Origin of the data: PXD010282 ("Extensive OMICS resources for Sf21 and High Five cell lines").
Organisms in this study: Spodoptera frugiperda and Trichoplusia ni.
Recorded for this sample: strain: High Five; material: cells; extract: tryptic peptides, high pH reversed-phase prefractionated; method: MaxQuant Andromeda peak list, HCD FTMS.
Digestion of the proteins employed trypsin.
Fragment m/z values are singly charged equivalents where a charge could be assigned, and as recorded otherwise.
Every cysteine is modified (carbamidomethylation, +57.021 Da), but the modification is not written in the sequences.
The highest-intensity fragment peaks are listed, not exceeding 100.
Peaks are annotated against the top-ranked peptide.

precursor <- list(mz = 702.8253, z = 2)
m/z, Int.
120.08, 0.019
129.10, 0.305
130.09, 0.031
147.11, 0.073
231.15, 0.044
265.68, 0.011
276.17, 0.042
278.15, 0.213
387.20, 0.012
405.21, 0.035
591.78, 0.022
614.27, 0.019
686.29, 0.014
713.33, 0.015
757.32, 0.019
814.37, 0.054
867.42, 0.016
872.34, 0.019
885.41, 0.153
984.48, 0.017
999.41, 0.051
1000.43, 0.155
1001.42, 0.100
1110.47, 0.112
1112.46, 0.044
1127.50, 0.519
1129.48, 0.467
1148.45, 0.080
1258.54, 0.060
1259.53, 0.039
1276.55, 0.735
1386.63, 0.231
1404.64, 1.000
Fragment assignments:
y1 +K	147.11
y2 +M	278.15
y5 +QAD[+21.9819]	614.27
y6 +V	713.33
y7 +T	814.37
y8 +A	885.41
y9 +D	1000.43
y10 +E	1129.48
y11 +F	1276.55
b2 +KF	276.17
b3 +E	405.21
b10	1127.50
b11 +M	1258.54
y1-H2O	129.10
y1-NH3	130.09
y10-NH3	1112.46
y11-NH3	1259.53
b3-H2O	387.20
b10-NH3	1110.47
prec	1404.64
imm. F	120.08
Leading candidate: KFEDATVQADMK with a sodium ion in place of a proton (+21.982 Da); the site is not settled
Estimated confidence: 90%
Runners-up: nothing close